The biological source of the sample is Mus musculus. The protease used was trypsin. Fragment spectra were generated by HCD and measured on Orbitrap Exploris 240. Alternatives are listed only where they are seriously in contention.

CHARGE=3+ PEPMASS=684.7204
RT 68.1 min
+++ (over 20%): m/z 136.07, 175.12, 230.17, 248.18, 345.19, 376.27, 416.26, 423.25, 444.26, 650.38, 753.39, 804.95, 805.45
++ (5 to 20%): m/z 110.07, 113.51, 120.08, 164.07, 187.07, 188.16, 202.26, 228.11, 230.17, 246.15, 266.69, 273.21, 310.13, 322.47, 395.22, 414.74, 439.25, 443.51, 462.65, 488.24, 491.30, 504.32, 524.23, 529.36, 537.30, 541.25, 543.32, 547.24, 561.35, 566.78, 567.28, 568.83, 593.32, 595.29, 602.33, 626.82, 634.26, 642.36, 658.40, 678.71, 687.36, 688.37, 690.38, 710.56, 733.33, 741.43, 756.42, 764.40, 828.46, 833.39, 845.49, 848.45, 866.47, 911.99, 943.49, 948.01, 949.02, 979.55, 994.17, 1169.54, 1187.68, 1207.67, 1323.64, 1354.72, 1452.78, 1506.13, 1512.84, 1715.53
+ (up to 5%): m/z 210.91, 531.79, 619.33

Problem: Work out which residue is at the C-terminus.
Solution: Lysine [K].

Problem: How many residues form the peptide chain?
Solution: The peptide is 14 residues long.

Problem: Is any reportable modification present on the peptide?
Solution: Yes, namely a TMT 6/10/11-plex tag on the N-terminus and a TMT 6/10/11-plex tag on K14.

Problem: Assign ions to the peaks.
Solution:
ion	m/z
intact tag	230.17
y2 2+	266.69
PPD internal	310.13
b1	345.19
y1	376.27
y5-NH3 2+	414.74
a2	416.26
y5 2+	423.25
PDIL internal	439.25
b2	444.26
y7 2+	537.30
y9 2+	650.38
precursor-H2O 3+	678.71
y4-NH3	741.43
b5	753.39
y11 2+	756.42
y12 2+	804.95
y12 2+ isotope	805.45
y5-NH3	828.46
y5	845.49
b6-H2O	848.45
b6	866.47
y6-NH3	943.49
b7	979.55
b9	1207.67

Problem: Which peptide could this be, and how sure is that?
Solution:
- (+229.16)-DVPPDILLDSPERK(+229.16) (confidence 0.99)